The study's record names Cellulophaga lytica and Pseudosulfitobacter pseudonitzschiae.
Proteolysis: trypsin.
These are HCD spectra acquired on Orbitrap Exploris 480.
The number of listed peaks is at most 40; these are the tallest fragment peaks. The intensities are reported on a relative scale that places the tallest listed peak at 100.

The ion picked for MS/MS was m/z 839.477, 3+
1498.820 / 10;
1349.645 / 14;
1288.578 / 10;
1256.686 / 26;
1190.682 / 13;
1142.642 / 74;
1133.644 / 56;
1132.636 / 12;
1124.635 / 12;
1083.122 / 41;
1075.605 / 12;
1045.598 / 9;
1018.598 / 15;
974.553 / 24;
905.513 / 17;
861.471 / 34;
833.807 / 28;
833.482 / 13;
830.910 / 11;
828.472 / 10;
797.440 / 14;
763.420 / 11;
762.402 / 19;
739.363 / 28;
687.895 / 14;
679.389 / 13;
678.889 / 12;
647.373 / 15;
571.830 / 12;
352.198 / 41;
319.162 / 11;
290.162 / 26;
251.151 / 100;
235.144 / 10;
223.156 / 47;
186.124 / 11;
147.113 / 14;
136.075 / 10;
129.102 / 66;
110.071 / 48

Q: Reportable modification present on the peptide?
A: None.

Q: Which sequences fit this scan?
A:
- HLTPITLELGGKNPAIVDTTANIK (prob. 0.99)

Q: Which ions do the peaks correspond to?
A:
251.151,b2
1142.642,y11
129.102,y1-H2O
1133.644,y22 2+
110.071,imm. H
223.156,a2
352.198,b3
1083.122,y21 2+
861.471,y8
833.807,p-NH3 3+
1256.686,y12
974.553,y9
762.402,y7
905.513,b8
1018.598,b9
647.373,y6
687.895,b13 2+
797.440,y16-H2O 2+
147.113,y1
833.482,p-H2O 3+
679.389,b13-NH3 2+
1124.635,y11-H2O
678.889,b13-H2O 2+
1075.605,b10
571.830,y11 2+
1132.636,b11
186.124,internal GK
763.420,b15-NH3 2+
1498.820,y15
828.472,b16 2+
1045.598,y10

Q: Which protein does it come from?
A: Aldehyde dehydrogenase (Celly_1595, F0RA75, Cellulophaga lytica), residues 200 to 223.

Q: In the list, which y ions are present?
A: y1, y6, y7, y8, y9, y10, y11, y12, y15, y21 and y22.